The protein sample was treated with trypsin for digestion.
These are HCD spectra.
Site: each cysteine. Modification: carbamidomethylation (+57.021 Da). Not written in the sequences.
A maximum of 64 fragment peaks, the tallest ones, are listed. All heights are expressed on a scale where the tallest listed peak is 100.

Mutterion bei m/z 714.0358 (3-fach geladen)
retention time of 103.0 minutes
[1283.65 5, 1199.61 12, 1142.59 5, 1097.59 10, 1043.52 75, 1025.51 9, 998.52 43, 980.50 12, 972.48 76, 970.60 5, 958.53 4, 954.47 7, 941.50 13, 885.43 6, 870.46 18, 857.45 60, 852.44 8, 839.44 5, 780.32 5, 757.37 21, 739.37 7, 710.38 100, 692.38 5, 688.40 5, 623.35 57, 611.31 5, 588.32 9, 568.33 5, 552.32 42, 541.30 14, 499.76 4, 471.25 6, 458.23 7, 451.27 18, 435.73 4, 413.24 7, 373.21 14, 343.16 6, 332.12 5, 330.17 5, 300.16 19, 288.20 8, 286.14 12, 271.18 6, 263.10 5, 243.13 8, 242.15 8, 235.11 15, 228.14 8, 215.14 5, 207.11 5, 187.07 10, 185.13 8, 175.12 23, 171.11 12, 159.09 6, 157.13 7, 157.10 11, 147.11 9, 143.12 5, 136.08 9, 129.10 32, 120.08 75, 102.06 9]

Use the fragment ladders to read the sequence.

Precursor m/z 714.0358 at 3+ works out to 2139.086 Da neutral mass.

Stepping through the y ions from the C-terminus, beginning from water plus a proton (19.018):
y1 175.12: +156.10 = R
y2 288.20: +113.08 = L/I
y3 451.27: +163.07 = Y
y4 552.32: +101.05 = T
y5 623.35: +71.03 = A
y6 710.38: +87.03 = S
y7 857.45: +147.07 = F
y8 972.48: +115.03 = D
y9 1043.52: +71.04 = A
y10 1142.59: +99.07 = V
y11 1199.61: +57.02 = G
Last y ion to MH+: 940.48 = residues not identified by this step

b series, read from the N-terminus, beginning at a proton (1.007):
b2 171.11: +170.10 = a mass that would fit A + V, or G + L/I
b3 300.16: +129.05 = E
b4 413.24: +113.08 = L/I
b5 541.30: +128.06 = Q
b7 757.37: +216.07 = a mass that would fit D + T, or E + S
b8 870.46: +113.09 = L/I
b9 941.50: +71.04 = A
b10 998.52: +57.02 = G
b11 1097.59: +99.07 = V
b ion 1283.65: +186.06 = a mass that would fit W, or A + D, or E + G

Sequence with mass gaps: (170.10 Da)ELQ(216.07 Da)LAGVADFSATYLR. I and L are not distinguished.

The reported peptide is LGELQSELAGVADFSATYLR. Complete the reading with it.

170.10 = LG (calculated 170.106)
216.07 = SE (calculated 216.075)
Calculated mass 2139.085 Da; observed 2139.086 Da.

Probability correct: 99%
Ions assigned: 102.06 = imm(E); 120.08 = imm(F); 129.10 = int. GV-CO; 136.08 = imm(Y); 143.12 = a2; 157.10 = int. GV; 157.13 = int. LA-CO; 171.11 = b2; 175.12 = y1; 185.13 = int. LA; 187.07 = int. GE; 207.11 = int. FS-CO; 215.14 = int. EL-CO; 228.14 = int. AGV; 235.11 = int. FS; 242.15 = int. LQ; 243.13 = int. EL; 263.10 = int. DF; 271.18 = y2-NH3; 286.14 = int. VAD; 288.20 = y2; 300.16 = b3; 330.17 = int. SEL; 343.16 = int. GVAD; 413.24 = b4; 451.27 = y3; 458.23 = int. ELQS; 541.30 = b5; 552.32 = y4; 611.31 = b6-NH3; 623.35 = y5; 692.38 = y13²⁺; 710.38 = y6; 739.37 = b7-H2O; 757.37 = b7; 839.44 = y7-H2O; 852.44 = b8-H2O; 857.45 = y7; 870.46 = b8; 941.50 = b9; 954.47 = y8-H2O; 972.48 = y8; 980.50 = b10-H2O; 998.52 = b10; 1025.51 = y9-H2O; 1043.52 = y9; 1097.59 = b11; 1142.59 = y10; 1199.61 = y11; 1283.65 = b13